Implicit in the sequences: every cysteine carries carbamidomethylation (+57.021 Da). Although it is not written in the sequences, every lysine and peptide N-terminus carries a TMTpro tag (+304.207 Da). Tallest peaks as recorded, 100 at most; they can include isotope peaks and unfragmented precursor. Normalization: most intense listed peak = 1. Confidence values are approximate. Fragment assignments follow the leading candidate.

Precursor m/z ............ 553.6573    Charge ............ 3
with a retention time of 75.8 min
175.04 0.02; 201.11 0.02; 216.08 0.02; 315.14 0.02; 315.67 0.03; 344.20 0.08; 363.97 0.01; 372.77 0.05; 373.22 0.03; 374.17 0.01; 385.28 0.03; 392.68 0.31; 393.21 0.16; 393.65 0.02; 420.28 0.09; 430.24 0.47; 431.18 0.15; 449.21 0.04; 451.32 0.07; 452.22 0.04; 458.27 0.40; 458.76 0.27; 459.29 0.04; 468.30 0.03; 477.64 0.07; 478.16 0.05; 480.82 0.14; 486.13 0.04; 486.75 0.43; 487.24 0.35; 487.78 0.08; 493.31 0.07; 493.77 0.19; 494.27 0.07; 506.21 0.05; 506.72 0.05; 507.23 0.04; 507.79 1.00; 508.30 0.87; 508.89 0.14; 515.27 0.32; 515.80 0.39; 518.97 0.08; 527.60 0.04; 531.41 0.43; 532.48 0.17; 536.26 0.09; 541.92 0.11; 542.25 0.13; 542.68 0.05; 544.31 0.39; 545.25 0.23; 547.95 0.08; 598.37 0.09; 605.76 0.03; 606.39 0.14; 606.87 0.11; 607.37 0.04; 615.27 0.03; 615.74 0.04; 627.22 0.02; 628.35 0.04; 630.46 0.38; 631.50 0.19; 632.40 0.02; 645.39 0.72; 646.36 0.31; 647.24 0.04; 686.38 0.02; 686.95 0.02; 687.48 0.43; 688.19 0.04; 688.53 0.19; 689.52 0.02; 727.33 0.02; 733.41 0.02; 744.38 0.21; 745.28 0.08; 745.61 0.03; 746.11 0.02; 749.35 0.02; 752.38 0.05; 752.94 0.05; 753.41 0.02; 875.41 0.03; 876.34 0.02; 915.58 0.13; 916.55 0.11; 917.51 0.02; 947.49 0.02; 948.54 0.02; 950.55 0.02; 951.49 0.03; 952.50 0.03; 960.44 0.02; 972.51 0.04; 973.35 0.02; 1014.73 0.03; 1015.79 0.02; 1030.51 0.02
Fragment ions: y4 = 430.24, y5 = 544.31, y6 = 645.39, y7 = 744.38, y7^2+ = 372.77, y8 = 875.41, y9 = 972.51, y9^2+ = 486.75, y10^2+ = 515.27, b2 = 531.41, b3 = 630.46, b4 = 687.48, b6 = 915.58, b6^2+ = 458.27, b7 = 1014.73, b7^2+ = 507.79, y6-NH3 = 628.35, b9-H2O^2+ = 606.39, y4 isotope = 431.18, b2 isotope = 532.48, b3 isotope = 631.50, y6 isotope = 646.36, y7 isotope = 745.28, y8 isotope = 876.34, y9 isotope = 973.35, b7 isotope = 1015.79
Top hit: LIVGPMVTNPGTR
Certainty: secure
Chemical formula: C67[13C]7H128N18[15N]2O20S
Mass error: -0.6 ppm
Explained intensity: 52%
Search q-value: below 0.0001
Neutral mass: 1657.950 Da
Order not fixed by the main ion series: L1-I2, P10-R13

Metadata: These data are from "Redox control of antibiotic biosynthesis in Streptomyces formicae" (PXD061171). The sample derives from Streptomyces formicae. Recorded for this sample: material: whole-cell biomass; medium: SFM agar; time: 5 days growth. Protease: trypsin. Mass spectrometer: Orbitrap Eclipse. Fragmentation method: CID. Fragments were measured at unit resolution, so match them within 0.5 m/z.